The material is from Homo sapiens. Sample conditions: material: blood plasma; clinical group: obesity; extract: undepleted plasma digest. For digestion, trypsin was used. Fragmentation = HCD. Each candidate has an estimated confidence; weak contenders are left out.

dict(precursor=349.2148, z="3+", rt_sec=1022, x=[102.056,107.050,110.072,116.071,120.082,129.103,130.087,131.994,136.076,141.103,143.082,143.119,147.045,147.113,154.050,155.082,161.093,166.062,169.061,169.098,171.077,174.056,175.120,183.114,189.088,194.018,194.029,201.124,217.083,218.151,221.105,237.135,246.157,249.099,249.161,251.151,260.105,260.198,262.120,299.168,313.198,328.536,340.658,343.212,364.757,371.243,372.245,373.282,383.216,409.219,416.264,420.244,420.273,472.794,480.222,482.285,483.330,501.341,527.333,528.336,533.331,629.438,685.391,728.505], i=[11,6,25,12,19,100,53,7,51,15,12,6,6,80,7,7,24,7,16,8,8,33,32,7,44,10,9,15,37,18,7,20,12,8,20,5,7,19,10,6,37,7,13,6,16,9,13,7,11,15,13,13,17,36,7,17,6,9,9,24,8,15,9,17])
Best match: TSEVKQLIK
ID confidence: firm
Other possibilities: none
Mods: none
Chemical formula: C46H84N12O15
Monoisotopic mass: 1044.6179 Da
Explained intensity: 41%
From protein: Fibrinogen gamma chain (FGG, P02679)
Protein positions: 80-88
Residues whose order the peaks leave open: none
Peak labels: 102.056 -> immonium E; 129.103 -> y1-H2O; 130.087 -> y1-NH3; 147.113 -> y1; 161.093 -> a2; 171.077 -> b2-H2O; 189.088 -> b2; 260.198 -> y2; 343.212 -> parent-H2O^3+; 364.757 -> y6^2+; 373.282 -> y3; 420.273 -> y7-H2O^2+; 472.794 -> y8^2+; 483.330 -> y4-H2O; 501.341 -> y4; 629.438 -> y5; 728.505 -> y6